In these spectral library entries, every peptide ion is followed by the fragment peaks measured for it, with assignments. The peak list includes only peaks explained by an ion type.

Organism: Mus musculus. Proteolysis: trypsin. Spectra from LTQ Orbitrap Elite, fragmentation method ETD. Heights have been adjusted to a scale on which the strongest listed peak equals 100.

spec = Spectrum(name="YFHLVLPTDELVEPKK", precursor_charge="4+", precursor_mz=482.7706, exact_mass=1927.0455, productMz=[131.094,147.112,259.188,328.165,413.742,465.225,471.257,485.284,494.784,552.296,578.314,584.351,616.821,617.321,673.362,676.378,677.376,697.436,722.895,723.396,732.925,733.425,826.478,835.943,899.987,900.491,988.562,1103.581,1232.624,1465.844], abundance=[28,7,19,7,53,79,36,34,17,43,13,12,60,66,7,9,17,67,32,40,73,74,39,18,74,100,41,39,7,25], label=["z1+","y1+","z2+","c2+","z7++","c3+","z8++","z4+","c8++","c9++","c4+","z5+","c10++","c10++ isotope","c11++","z12++","c5+","z6+","c12++","c12++ isotope","z13++","z13++ isotope","z7+","c14++","c15++","c15++ isotope","c8+","c9+","c10+","z13+H+"])
Estimated probability: 0.99

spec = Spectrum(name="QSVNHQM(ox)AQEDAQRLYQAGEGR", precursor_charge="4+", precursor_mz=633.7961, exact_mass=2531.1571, productMz=[146.092,159.100,216.121,332.192,345.164,446.237,473.222,583.294,601.282,616.815,674.329,674.832,711.353,738.851,764.345,802.881,858.382,877.429,885.422,911.912,912.418,929.423,966.954,975.948,1030.977,1044.481,1057.481,1095.011,1101.495,1186.525,1188.049,1188.543,1194.554,1195.048,1301.554,1477.710,1823.836,1951.892], abundance=[37,57,14,57,100,43,43,46,93,22,31,32,43,23,31,20,24,20,35,32,40,21,66,36,32,37,25,60,42,37,42,78,33,53,13,11,16,13], label=["c1+","z1+","z2+","c3+","z3+","c4+","z5+","c5+","z6+","z11++","z12++","z12++ isotope","c6+","z13++","z7+","z14++","c7+","z8+","c15++","z16++","z16++ isotope","c8+","c16++","z17++","c17++","z18++","c9+","c19++","z19++","c10+","c21++","c21++ isotope","z21++","z21++ isotope","c11+","z13+H+","z16+H+","z17+H+"])
Estimated probability: 0.99

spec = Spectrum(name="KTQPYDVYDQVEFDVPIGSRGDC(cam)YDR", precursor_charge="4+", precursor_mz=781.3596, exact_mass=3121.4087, productMz=[159.100,247.176,274.127,437.189,635.350,712.246,747.331,750.385,849.438,885.384,925.373,998.954,999.451,1012.500,1056.465,1056.966,1127.541,1187.539,1245.051,1264.104,1354.676,1425.647,1439.118,1483.166,1483.671,1770.777], abundance=[75,68,66,30,88,24,25,64,21,72,19,29,55,63,57,84,41,33,74,71,56,42,40,43,100,20], label=["z1+","c2+","z2+","z3+","c5+","z5+","z13++","c6+","c7+","z15++","z7+","z17++","z17++ isotope","c8+","z18++","z18++ isotope","c9+","z20++","z21++","c22++","c11+","c24++","z24++","c25++","c25++ isotope","z15+H+"])
Estimated probability: 0.99